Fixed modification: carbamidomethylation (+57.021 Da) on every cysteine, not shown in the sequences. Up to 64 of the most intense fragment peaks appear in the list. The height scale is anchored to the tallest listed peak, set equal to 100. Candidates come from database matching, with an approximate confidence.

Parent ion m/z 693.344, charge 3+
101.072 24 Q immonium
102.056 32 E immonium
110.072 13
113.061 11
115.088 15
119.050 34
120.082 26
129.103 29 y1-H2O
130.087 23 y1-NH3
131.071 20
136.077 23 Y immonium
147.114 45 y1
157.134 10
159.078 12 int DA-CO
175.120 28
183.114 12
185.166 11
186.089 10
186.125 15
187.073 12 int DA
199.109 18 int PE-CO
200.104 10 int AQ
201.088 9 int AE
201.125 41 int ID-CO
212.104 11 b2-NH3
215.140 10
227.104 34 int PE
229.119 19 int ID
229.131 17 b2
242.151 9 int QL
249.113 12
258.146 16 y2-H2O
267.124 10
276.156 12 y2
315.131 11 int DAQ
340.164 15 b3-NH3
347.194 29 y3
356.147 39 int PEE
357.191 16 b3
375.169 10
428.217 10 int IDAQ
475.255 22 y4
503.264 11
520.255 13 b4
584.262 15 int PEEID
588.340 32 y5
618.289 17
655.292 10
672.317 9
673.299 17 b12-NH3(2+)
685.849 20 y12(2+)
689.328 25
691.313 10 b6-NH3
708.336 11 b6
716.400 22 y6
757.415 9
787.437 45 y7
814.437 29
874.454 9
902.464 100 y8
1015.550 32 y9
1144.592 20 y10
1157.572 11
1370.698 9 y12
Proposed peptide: AR[Deamidated]QYTSPEEIDAQLQAEK, 90%; else ARQ[Deamidated]YTSPEEIDAQLQAEK, 5%
Mods: citrullination on R2 | Explained intensity: 70% | Backbone bonds with an ion: 14 of 17 | Protein: 28 kDa heat- and acid-stable phosphoprotein (PDAP1, Q13442) | Protein's organism: Homo sapiens | Precursor neutral mass: 2077.010 Da | Stretches of unproven order: A1-R2, T5-S6, P7-E8

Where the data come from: This sample is of Homo sapiens origin. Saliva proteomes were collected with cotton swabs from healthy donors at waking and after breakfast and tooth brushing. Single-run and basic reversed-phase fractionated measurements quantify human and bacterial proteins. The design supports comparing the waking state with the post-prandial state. The sample: material: saliva; clinical group: healthy; fraction: 1. The peptides come from proteins digested with trypsin. Fragmentation was carried out by HCD.